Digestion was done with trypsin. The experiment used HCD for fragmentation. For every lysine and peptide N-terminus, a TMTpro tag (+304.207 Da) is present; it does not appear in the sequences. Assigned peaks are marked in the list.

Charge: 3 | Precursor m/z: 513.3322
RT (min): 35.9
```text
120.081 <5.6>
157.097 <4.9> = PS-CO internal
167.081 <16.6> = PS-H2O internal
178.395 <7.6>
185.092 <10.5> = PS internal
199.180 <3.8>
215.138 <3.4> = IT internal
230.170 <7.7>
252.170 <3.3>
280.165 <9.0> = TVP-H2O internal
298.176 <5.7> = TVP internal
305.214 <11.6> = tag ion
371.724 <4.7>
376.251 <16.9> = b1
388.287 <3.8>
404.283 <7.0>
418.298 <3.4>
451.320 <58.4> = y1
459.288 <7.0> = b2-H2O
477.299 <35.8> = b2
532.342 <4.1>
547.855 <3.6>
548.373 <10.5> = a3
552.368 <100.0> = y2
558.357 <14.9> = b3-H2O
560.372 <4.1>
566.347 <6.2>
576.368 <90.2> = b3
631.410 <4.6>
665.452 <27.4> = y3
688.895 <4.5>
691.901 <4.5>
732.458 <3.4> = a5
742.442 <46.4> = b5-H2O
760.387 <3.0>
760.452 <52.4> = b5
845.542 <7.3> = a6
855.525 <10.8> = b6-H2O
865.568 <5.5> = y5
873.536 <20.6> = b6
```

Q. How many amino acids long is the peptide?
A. Length: 9 residues.

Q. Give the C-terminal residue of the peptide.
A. Lysine (K)

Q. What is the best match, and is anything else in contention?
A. ATVPSLITK (99%)

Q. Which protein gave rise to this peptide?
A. Lipoyl synthase, mitochondrial (LIP5, P32875), residues 311 to 319.

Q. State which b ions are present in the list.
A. b1, b2, b3, b5 and b6.